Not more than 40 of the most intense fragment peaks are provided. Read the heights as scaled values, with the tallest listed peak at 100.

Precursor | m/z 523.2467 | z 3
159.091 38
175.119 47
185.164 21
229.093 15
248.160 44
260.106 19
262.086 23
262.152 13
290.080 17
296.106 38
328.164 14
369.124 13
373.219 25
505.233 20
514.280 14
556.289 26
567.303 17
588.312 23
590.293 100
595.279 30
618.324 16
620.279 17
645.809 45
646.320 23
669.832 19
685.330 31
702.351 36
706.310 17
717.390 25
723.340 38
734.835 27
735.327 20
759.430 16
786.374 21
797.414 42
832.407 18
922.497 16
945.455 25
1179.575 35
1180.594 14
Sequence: VC[+57.0215]EPC[+57.0215]YEQLNKK
P(correct): 90%
Mods: carbamidomethylation on C2 and carbamidomethylation on C5 | Error: +0.8 ppm | Explained intensity: 24% | Backbone bonds with an ion: 5 of 11
Matched peaks: 759.430 is y6; 922.497 is y7; 1179.575 is y9; 590.293 is y9++; 734.835 is y11++; 260.106 is b2; 645.809 is y10-H2O++

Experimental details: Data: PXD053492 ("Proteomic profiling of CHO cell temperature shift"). The sample analysed here came from Cricetulus griseus. Experimental condition: strain: CHO-K1 (monoclonal antibody producing); material: cells; medium: SFM-II; treatment: temperature shift to 31 °C. Digested with trypsin. Instrument: Orbitrap Eclipse, HCD.